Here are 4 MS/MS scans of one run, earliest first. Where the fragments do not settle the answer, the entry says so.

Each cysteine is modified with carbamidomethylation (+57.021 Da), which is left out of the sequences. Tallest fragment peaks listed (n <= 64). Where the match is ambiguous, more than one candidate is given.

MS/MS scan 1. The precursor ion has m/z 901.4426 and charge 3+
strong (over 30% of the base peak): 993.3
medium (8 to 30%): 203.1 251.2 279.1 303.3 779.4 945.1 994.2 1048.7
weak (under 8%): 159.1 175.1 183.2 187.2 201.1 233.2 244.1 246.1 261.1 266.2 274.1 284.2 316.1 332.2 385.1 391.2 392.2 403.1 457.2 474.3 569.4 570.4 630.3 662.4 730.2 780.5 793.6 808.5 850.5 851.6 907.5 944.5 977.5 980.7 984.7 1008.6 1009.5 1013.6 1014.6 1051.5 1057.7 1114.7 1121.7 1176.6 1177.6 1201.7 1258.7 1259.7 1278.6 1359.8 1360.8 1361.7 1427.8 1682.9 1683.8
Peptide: AMLSWEPPLED[Dehydrated]GGSEITNYIVDKR (uncertain); AMLSWEPPLEDGGS[Dehydrated]EITNYIVDKR (outside chance); AMLSWEPPLEDGGSE[Dehydrated]ITNYIVDKR (outside chance); AMLSWEPPLE[Dehydrated]DGGSEITNYIVDKR (outside chance)
These differ only in where the modification sits.
From protein: Titin (TTN, Q8WZ42)
Protein positions: 20332-20355
Protein's organism: Homo sapiens
Explained peaks under the best match:
mz,ion
159.1,imm(W)
203.1,b2
303.3,y2
316.1,b3
385.1,b4-H2O
403.1,b4
630.3,y5
793.6,y6
907.5,y7
944.5,y17 2+
993.3,y18 2+
1008.6,y8
1009.5,y8 13C
1048.7,y19-H2O 2+
1057.7,y19 2+
1121.7,y9

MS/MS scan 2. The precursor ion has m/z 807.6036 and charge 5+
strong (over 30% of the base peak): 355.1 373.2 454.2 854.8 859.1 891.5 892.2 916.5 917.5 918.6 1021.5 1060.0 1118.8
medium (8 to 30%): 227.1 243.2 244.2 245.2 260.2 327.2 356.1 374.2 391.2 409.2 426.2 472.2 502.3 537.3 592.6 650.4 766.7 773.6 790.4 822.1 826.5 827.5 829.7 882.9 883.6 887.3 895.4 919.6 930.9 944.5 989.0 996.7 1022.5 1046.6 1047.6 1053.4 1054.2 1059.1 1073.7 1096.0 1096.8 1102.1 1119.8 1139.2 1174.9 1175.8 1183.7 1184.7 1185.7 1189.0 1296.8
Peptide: EDQVMQQN[Deamidated]PPKFDKIEDMAMLTFLHEPAVLYNLK (outside chance); EDQVMQQ[Deamidated]NPPKFDKIEDMAMLTFLHEPAVLYNLK (outside chance); EDQVMQ[Deamidated]QNPPKFDKIEDMAMLTFLHEPAVLYNLK (outside chance); EDQVMQQNPPKFDKIEDMAMLTFLHEPAVLYNLK via the M+1 peak (outside chance)
Explained peaks under the best match:
mz,ion
227.1,b2-H2O
243.2,y2-NH3
260.2,y2
355.1,b3-H2O
373.2,b3
374.2,y3
454.2,b4-H2O
472.2,b4
537.3,y4
592.6,y10 2+
650.4,y5
829.7,y14 2+
917.5,y8
918.6,y8 13C
1046.6,y9
1047.6,y9 13C
1053.4,b9-H2O or y18 2+
1102.1,y28 3+
1174.9,y20 2+
1183.7,y10
1184.7,y10 13C
1189.0,b20 2+

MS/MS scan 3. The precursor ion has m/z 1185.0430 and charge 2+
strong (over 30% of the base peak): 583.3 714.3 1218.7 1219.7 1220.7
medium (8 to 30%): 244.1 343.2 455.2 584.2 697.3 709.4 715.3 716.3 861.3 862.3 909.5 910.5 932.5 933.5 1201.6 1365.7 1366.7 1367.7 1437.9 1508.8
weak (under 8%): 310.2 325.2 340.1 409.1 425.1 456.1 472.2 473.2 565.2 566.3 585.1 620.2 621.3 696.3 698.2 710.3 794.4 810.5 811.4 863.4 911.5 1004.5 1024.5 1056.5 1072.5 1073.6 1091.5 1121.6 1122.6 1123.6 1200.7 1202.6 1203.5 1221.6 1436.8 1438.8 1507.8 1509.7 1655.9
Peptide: EEVDQ[Ammonia-loss]MFAAFPPDVTGNLDYK (favoured)
Explained peaks:
mz,ion
310.2,y2
340.1,b3-H2O
425.1,y3
455.2,b4-H2O
456.1,b4-H2O 13C
473.2,b4
584.2,b5
585.1,b5 13C
697.3,b6-H2O
709.4,y6
710.3,y6 13C
715.3,b6
716.3,b6 13C
810.5,y7
862.3,b7
863.4,b7 13C
909.5,y8
1004.5,b9
1024.5,y9
1121.6,y10
1122.6,y10 13C
1200.7,y11-H2O
1201.6,y11-NH3
1202.6,y11-NH3 13C
1218.7,y11
1365.7,y12
1436.8,y13
1507.8,y14

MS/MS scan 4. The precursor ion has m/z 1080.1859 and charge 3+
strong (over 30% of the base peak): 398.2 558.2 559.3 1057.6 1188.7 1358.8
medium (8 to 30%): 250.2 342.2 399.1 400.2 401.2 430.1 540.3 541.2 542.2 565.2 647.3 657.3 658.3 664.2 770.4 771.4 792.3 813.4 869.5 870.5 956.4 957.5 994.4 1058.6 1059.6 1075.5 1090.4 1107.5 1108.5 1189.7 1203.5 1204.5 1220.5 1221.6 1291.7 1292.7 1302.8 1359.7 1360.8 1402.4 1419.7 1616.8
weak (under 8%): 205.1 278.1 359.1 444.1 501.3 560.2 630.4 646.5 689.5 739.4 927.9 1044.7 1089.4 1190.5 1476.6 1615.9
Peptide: unidentified

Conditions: Biological source: Homo sapiens. The sample: material: skeletal muscle biopsy; clinical group: healthy (no neuromuscular disorder); extract: whole tissue protein lysate, tryptic digest. Proteolysis: trypsin. Acquired on Orbitrap Fusion Lumos with HCD. Expect fragment mass errors of up to 0.5 m/z.